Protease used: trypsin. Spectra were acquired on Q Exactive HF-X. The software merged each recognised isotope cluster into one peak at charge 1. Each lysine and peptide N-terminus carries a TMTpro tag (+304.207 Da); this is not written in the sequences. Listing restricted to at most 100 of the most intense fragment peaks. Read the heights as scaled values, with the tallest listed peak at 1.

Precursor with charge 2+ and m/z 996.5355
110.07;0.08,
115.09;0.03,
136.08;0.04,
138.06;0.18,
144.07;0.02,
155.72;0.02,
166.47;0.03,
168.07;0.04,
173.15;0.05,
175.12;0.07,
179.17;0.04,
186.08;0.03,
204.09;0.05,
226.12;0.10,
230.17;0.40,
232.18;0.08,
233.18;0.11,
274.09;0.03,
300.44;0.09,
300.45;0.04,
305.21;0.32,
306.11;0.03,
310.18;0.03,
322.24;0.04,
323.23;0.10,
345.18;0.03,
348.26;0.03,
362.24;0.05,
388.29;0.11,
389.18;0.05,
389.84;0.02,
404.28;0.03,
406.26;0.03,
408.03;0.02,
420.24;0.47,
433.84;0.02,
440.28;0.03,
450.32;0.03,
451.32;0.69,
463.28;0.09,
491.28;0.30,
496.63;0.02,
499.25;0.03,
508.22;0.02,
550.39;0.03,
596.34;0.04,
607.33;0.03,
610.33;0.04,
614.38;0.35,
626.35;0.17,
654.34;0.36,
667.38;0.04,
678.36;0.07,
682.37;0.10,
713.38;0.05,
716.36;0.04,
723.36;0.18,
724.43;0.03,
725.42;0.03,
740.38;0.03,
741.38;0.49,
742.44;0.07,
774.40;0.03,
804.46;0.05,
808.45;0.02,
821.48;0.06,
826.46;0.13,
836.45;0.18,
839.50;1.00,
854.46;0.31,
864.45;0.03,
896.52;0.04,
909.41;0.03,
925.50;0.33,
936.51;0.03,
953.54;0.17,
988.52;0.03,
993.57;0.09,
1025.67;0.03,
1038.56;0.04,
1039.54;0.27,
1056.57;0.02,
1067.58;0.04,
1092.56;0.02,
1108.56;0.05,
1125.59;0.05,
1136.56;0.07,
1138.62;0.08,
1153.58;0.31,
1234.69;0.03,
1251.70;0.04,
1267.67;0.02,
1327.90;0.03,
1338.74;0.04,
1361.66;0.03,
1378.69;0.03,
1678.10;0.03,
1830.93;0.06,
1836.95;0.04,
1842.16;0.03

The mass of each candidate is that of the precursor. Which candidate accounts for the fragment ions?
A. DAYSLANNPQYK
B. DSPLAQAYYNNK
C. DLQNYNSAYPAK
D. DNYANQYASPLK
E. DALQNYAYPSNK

Answer: A

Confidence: 99%
What each peak is: 136.08 immonium Y, 226.12 internal-PQ, 305.21 tag ion, 389.18 internal-PQY, 420.24 b(1), 451.32 y(1), 463.28 a(2), 491.28 b(2), 614.38 y(2), 654.34 b(3), 713.38 a(4), 723.36 b(4)-H2O, 724.43 y(3)-H2O, 725.42 y(3)-NH3, 741.38 b(4), 742.44 y(3), 821.48 y(4)-H2O, 826.46 a(5), 836.45 b(5)-H2O, 839.50 y(4), 854.46 b(5), 925.50 b(6), 936.51 y(5)-NH3, 953.54 y(5), 1039.54 b(7), 1067.58 y(6), 1125.59 a(8), 1136.56 b(8)-NH3, 1138.62 y(7), 1153.58 b(8), 1251.70 y(8), 1338.74 y(9), 1361.66 b(10)-NH3, 1378.69 b(10)